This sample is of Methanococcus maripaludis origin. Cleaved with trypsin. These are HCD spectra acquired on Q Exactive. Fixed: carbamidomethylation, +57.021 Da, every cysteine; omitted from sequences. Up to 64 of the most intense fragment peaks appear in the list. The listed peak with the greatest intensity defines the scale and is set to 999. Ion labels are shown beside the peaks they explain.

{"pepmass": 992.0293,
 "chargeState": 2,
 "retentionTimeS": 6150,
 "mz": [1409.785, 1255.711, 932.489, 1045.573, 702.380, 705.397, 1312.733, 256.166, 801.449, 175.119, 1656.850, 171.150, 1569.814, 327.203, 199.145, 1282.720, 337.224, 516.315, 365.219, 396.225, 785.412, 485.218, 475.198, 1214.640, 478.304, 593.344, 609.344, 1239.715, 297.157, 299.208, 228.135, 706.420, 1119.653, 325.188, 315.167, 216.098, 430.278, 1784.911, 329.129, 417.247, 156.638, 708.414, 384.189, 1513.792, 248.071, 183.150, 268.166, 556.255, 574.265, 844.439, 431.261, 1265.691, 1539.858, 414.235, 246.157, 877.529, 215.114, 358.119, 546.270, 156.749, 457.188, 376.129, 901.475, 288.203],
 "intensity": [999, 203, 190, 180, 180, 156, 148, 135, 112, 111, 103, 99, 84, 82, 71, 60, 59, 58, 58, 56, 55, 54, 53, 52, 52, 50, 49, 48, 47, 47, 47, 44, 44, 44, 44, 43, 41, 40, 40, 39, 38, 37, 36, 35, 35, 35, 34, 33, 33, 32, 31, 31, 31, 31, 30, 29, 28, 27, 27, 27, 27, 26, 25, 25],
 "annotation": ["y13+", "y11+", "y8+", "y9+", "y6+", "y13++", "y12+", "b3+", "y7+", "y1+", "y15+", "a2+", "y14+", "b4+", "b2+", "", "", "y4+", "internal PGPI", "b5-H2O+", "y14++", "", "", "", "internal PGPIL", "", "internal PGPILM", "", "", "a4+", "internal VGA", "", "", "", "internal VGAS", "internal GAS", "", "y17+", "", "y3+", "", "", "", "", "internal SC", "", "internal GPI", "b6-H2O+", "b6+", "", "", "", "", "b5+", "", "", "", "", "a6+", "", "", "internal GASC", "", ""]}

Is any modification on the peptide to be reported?
No, nothing to report.

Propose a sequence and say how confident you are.
VVGASCPGPILMVGEVLER (confidence 99%)